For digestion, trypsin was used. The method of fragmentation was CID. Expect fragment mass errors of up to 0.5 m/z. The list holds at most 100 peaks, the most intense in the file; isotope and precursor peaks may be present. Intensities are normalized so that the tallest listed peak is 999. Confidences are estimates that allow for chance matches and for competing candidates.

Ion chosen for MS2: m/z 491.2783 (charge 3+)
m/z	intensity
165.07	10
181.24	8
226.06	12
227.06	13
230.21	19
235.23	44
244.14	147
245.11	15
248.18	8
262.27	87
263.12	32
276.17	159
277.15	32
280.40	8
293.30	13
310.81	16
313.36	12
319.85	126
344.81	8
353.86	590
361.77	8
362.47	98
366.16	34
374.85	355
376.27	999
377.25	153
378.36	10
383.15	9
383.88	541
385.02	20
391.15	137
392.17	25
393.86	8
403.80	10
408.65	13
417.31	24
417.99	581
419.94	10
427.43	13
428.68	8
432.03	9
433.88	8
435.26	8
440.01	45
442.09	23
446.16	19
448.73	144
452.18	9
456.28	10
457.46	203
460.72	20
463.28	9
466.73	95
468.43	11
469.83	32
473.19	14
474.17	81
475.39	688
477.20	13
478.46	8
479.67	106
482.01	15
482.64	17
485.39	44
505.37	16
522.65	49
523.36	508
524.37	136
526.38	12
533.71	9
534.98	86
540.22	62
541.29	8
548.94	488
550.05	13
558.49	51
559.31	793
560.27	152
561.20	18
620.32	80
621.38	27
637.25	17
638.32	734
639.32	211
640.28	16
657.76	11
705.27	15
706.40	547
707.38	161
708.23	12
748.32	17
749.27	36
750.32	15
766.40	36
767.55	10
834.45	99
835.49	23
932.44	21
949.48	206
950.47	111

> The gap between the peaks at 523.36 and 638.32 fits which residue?
The step is 114.96; aspartate (D) has residue mass 115.03 and matches it.

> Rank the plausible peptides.
* [TMT6plex]-DTLFQDFK[TMT6plex]: 99%

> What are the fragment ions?
y2++: 262.27
y3++: 319.85
b4++: 353.86
y4-H2O++: 374.85
y1: 376.27
y1 isotope: 377.25
y4++: 383.88
b5++: 417.99
y5-NH3++ or y5-H2O++: 448.73
y5++: 457.46
b6-H2O++ or b6-NH3++: 466.73
b6++: 475.39
parent-H2O+++: 485.39
y2: 523.36
y2 isotope: 524.37
b7++: 548.94
b3: 559.31
b3 isotope: 560.27
y3-H2O: 620.32
y3: 638.32
y3 isotope: 639.32
b4: 706.40
b4 isotope: 707.38
y4: 766.40
y4 isotope: 767.55
b5: 834.45
b5 isotope: 835.49
b6-NH3: 932.44
b6: 949.48
b6 isotope: 950.47

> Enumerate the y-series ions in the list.
y1, y2, y3, y4 and y5.

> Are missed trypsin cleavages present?
None present.

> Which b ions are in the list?
b3, b4, b5, b6 and b7.

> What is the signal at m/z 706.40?
m/z 706.40 is b4: the first 4 residues (DTLF), charge 1+.